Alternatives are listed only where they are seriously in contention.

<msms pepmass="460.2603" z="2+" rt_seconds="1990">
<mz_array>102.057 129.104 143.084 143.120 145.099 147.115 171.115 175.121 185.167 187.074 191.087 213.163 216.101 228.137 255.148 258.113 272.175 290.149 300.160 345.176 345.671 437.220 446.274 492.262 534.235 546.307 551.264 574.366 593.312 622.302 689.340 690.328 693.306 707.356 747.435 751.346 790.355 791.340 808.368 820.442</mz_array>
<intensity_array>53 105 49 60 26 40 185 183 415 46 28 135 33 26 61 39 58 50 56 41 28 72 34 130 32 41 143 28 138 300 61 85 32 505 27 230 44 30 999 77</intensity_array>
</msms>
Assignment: VLNTGYPR
Certainty: firm
Runners-up: none
Chemical formula: C41H66N12O12 | Calculated mass: 918.4923 Da | Error: +14.9 ppm | Explained intensity: 41% | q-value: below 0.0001 | Residues whose order the peaks leave open: G5-Y6
Interpreted peaks: y1 175.12; a2 185.17; b2 213.16; y2-NH3 255.15; y2 272.18; y6-H2O++ 345.18; y6-NH3++ 345.67; y4 492.26; y5 593.31; y6-H2O 689.34; y6-NH3 690.33; y6 707.36; y7 820.44

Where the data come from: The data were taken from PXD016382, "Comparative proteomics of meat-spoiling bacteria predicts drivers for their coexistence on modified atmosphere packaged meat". The protein sample was treated with trypsin for digestion. Instrument: Q Exactive HF-X (fragmentation by HCD).